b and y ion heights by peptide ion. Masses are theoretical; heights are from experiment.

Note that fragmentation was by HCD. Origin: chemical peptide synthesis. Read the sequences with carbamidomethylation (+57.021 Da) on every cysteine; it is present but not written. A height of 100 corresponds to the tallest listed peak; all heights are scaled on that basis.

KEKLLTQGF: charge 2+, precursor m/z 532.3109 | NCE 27
(166.09,97) [y1]
(223.11,100) [y2]
(258.14,13) [b2]
(351.17,48) [y3]
(357.23,12) [b6^2]
(386.24,31) [b3]
(403.74,36) [y7^2]
(421.26,52) [b7^2]
(449.77,43) [b8^2]
(452.21,56) [y4]
(499.32,41) [b4]
(565.30,23) [y5]
(612.41,94) [b5]
(678.38,21) [y6]
(713.46,56) [b6]
(806.48,58) [y7]
(841.51,79) [b7]
(898.54,36) [b8]
(935.52,94) [y8]

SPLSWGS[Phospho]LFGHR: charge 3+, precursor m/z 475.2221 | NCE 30
(175.12,25) [y1]
(185.09,100) [b2]
(258.64,12) [y4^2]
(298.18,19) [b3]
(312.18,10) [y2]
(369.20,75) [y3]
(385.21,6) [b4]
(516.27,60) [y4]
(520.23,6) [y8^2]
(563.75,8) [y9^2]
(571.29,28) [b5]

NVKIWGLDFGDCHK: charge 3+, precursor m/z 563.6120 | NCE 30
(147.11,11) [y1]
(214.12,4) [b2]
(222.60,3) [y3^2]
(284.17,10) [y2]
(308.63,11) [y5^2]
(342.21,15) [b3]
(349.70,3) [b6^2]
(382.16,54) [y6^2]
(406.24,2) [b7^2]
(439.68,30) [y7^2]
(444.20,20) [y3]
(455.30,19) [b4]
(463.76,5) [b8^2]
(496.22,5) [y8^2]
(524.73,13) [y9^2]
(559.23,13) [y4]
(616.25,100) [y5]
(617.77,24) [y10^2]
(641.38,13) [b5]
(674.31,28) [y11^2]
(698.40,67) [b6]
(763.32,64) [y6]
(787.89,3) [y13^2]
(811.48,13) [b7]
(878.35,73) [y7]
(926.51,28) [b8]
(991.43,4) [y8]
(1048.45,23) [y9]
(1234.53,6) [y10]

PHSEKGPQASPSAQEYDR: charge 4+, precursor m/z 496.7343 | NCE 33
(175.12,46) [y1]
(227.11,3) [y3^2]
(235.12,47) [b2]
(290.15,23) [y2]
(322.15,3) [b3]
(340.50,3) [b10^3]
(355.66,3) [y5^2]
(431.21,3) [b8^2]
(451.19,5) [b4]
(453.21,87) [y3]
(466.73,15) [b9^2]
(510.25,61) [b10^2]
(511.24,8) [b15^3]
(558.78,12) [b11^2]
(579.29,7) [b5]
(582.25,100) [y4]
(602.29,39) [b12^2]
(637.81,17) [b13^2]
(701.84,6) [b14^2]
(710.31,37) [y5]
(781.35,7) [y6]
(861.42,3) [b8]
(932.46,6) [b9]
(1019.49,13) [b10]

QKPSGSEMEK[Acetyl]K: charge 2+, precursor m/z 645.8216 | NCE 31
(147.11,3) [y1]
(257.16,2) [b2]
(317.22,10) [y2]
(446.26,3) [y3]
(517.74,25) [y9^2]
(577.30,5) [y4]
(581.79,6) [y10^2]
(850.40,7) [y7]
(937.43,9) [y8]
(974.42,3) [b9]
(1034.48,100) [y9]

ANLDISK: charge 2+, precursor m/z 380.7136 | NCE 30
(147.11,35) [y1]
(186.09,57) [b2]
(234.14,100) [y2]
(288.17,1) [y5^2]
(299.17,2) [b3]
(347.23,57) [y3]
(414.20,1) [b4]
(462.26,56) [y4]
(575.34,68) [y5]
(614.31,3) [b6]
(689.38,26) [y6]

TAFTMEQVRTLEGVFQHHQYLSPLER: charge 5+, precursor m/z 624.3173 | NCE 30
(173.09,95) [b2]
(175.12,21) [y1]
(257.65,24) [y4^2]
(301.17,3) [y5^2]
(304.16,7) [y2]
(320.16,12) [b3]
(417.25,10) [y3]
(421.21,5) [b4]
(514.30,66) [y4]
(518.93,3) [y12^3]
(570.96,3) [y14^3]
(571.80,24) [y9^2]
(601.33,55) [y5]
(640.33,28) [y10^2]
(685.35,5) [y17^3]
(704.35,5) [b12^2]
(714.41,22) [y6]
(732.86,12) [b13^2]
(737.39,21) [y18^3]
(770.41,19) [y19^3]
(777.89,28) [y12^2]
(782.40,3) [b14^2]
(813.10,33) [y20^3]
(827.43,5) [y13^2]
(855.93,22) [b15^2]
(856.11,79) [y21^3]
(877.48,24) [y7]
(899.79,100) [y22^3]
(901.11,24) [b23^3]
(920.46,17) [y15^2]
(933.47,53) [y23^3]
(988.49,3) [b17^2]
(1005.54,24) [y8]
(1027.53,3) [y17^2]
(1142.60,14) [y9]
(1279.65,3) [y10]

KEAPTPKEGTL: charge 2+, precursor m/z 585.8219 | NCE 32
(132.10,7) [y1]
(233.15,10) [y2]
(258.14,16) [b2]
(329.18,54) [b3]
(419.21,3) [y4]
(421.73,12) [y8^2]
(441.24,6) [b8^2]
(457.25,9) [y9^2]
(469.75,3) [b9^2]
(520.27,6) [b10^2]
(527.28,26) [b5]
(547.31,7) [y5]
(624.34,10) [b6]
(644.36,100) [y6]
(745.41,17) [y7]
(752.43,8) [b7]
(842.46,97) [y8]
(881.47,5) [b8]
(913.50,89) [y9]
(938.49,5) [b9]
(1039.54,3) [b10]
(1042.54,38) [y10]

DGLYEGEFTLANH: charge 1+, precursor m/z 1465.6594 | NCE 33
(156.08,100) [y1]
(270.12,98) [y2]
(286.14,67) [b3]
(341.16,98) [y3]
(449.20,31) [b4]
(454.24,75) [y4]
(555.29,74) [y5]
(578.25,32) [b5]
(635.27,20) [b6]
(702.36,52) [y6]
(764.31,53) [b7]
(831.40,14) [y7]
(888.42,40) [y8]
(911.38,29) [b8]
(1012.43,28) [b9]
(1017.46,15) [y9]
(1125.51,13) [b10]
(1180.53,7) [y10]
(1196.55,11) [b11]
(1350.63,9) [y12]